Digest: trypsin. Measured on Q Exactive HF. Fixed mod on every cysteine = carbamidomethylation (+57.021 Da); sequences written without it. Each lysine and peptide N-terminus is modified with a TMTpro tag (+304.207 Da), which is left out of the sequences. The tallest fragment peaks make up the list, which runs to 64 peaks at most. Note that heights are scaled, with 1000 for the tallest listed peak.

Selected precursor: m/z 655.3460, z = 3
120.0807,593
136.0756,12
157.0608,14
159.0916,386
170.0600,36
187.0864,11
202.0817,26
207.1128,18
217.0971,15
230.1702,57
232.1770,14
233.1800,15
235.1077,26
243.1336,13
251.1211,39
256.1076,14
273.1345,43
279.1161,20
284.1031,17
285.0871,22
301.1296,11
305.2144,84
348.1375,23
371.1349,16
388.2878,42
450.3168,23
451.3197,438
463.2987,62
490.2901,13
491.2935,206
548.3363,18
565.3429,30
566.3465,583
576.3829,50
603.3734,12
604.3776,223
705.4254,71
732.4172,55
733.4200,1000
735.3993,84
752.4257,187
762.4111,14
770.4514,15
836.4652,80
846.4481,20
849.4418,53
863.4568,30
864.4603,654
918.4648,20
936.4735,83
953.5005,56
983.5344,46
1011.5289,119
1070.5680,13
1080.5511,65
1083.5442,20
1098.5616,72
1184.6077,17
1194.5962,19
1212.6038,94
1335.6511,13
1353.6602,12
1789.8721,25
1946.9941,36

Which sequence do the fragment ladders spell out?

The precursor at m/z 655.3460, charge 3+, has a neutral mass of 1963.016 Da.

y ladder, read from the C-terminal end, beginning with water plus a proton (19.018):
y1 451.3197: +432.3019 = K(+304.21)
y2 566.3465: +115.0268 = D
y3 752.4257: +186.0792 = W
y5 953.5005: +201.0748 = a gap that fits N + S (order open)
Interval from the last y ion to the full peptide (MH+): 1010.52 = an unresolved gap

b series | from N-terminus | start H+ (1.007):
b1 491.2935: +490.2862 = W with the terminal +304.21
b2 604.3776: +113.0841 = L/I
b3 733.4200: +129.0424 = E
b4 864.4603: +131.0403 = M
b5 1011.5289: +147.0686 = F
b6 1098.5616: +87.0327 = S
b7 1212.6038: +114.0422 = N
The gap from the last b ion to the whole peptide (MH+, less water) is 733.41, which corresponds to an unresolved gap

WLEMFSNWDK matches; calculated mass 1963.016 Da. The masses do not tell L from I, so that choice is not read from the ladders.

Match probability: 99%
Interpreted peaks: b3+ = 733.4200, b4+ = 864.4603, immonium F = 120.0807, y2+ = 566.3465, y1+ = 451.3197, immonium W = 159.0916, b2+ = 604.3776, b1+ = 491.2935, y3+ = 752.4257, b5+ = 1011.5289, b7+ = 1212.6038, intact tag = 305.2144, y3-NH3+ = 735.3993, y5-NH3+ = 936.4735, a4+ = 836.4652, b6+ = 1098.5616, a3+ = 705.4254, b6-H2O+ = 1080.5511, a1+ = 463.2987, y5+ = 953.5005, y4-NH3+ = 849.4418, a2+ = 576.3829, a5+ = 983.5344, internal NW-CO = 273.1345, internal MF-CO = 251.1211, internal FS = 235.1077, internal SN = 202.0817, internal MF = 279.1161, y6-NH3+ = 1083.5442, b4-H2O+ = 846.4481, b7-H2O+ = 1194.5962, internal FS-CO = 207.1128, y2-H2O+ = 548.3363, a7+ = 1184.6077, internal FS-H2O = 217.0971, a6+ = 1070.5680, internal LE = 243.1336, internal NW = 301.1296